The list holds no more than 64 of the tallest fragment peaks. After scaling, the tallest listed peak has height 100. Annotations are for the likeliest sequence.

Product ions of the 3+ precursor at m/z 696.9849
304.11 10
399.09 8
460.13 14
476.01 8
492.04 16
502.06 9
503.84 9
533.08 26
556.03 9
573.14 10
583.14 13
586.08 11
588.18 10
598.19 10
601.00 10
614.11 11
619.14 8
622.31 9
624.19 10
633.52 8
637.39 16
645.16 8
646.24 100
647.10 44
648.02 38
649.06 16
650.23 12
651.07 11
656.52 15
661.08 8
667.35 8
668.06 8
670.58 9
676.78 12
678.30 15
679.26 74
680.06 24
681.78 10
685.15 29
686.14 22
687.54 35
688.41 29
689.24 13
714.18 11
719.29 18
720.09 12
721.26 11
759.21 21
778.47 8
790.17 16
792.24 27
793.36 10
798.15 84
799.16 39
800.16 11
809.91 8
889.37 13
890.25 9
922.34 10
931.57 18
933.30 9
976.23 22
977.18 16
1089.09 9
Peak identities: y4 at 476.01 | y7 at 719.29 | y8 at 790.17 | y13++ at 646.24 | b5 at 556.03 | b6 at 685.15 | b7 at 798.15 | b10++ at 586.08 | b15++ at 778.47 | b6-NH3 at 668.06 | y5 or y11++ at 533.08 | b7 13C at 799.16
Top candidate: TDPIEEIPEFGAAADGDADR
P(correct): 0.99
Molecular formula: C88H133N23O36
Calculated mass: 2087.9284 Da
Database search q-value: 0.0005
From protein: phosphoglucomutase (alpha-D-glucose-1,6-bisphosphate-dependent) (KP509_27G009600, A0A8T2RF79)
Location: 284-303
Precursor neutral mass: 2087.933 Da

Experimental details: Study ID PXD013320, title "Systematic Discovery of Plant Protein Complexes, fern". The sample originates from Ceratopteris richardii. Experimental condition: run type: fraction series; material: frond extract; extract: native extract, size exclusion chromatography. Proteins were digested with trypsin. The mass spectrometer used for acquisition was Orbitrap Fusion. The fragment scans are low resolution (about ±0.5 m/z).